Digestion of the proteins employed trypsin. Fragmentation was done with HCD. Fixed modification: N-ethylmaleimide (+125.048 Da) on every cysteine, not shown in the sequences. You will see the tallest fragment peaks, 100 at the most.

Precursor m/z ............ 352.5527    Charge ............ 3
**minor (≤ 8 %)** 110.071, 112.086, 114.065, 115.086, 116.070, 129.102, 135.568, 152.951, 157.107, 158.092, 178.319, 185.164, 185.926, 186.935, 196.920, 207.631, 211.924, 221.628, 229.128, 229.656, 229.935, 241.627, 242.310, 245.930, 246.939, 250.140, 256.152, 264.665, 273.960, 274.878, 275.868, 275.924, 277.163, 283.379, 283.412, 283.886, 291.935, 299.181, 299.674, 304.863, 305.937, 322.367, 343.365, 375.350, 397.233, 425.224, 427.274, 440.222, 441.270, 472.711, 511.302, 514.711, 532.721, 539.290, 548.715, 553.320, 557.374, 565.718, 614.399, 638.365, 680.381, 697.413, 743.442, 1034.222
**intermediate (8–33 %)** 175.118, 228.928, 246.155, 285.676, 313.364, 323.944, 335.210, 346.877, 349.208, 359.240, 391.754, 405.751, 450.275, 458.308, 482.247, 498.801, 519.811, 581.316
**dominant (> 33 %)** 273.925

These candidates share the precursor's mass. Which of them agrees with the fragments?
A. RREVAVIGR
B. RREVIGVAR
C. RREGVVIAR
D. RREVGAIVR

Select C (RREGVVIAR). b and y ions matched in the spectrum: 7 for A, 9 for B, 17 for C and 10 for D.

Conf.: near certain
Interpreted peaks:
- R-NH3 immonium, 112.086
- b2^2, 157.107
- y1-NH3, 158.092
- y1, 175.118
- b3^2, 221.628
- y2-NH3, 229.128
- y4^2, 229.656
- b4-NH3^2, 241.627
- y2, 246.155
- b4^2, 250.140
- b5^2, 299.674
- p-NH3^3, 346.877
- b6^2, 349.208
- y3, 359.240
- b7-NH3^2, 397.233
- b7^2, 405.751
- b3-NH3, 425.224
- b8^2, 441.270
- y8^2, 450.275
- y4, 458.308
- b4-NH3, 482.247
- y5, 557.374
- b5-NH3, 581.316
- y6, 614.399
- b6-NH3, 680.381
- b6, 697.413
- y7, 743.442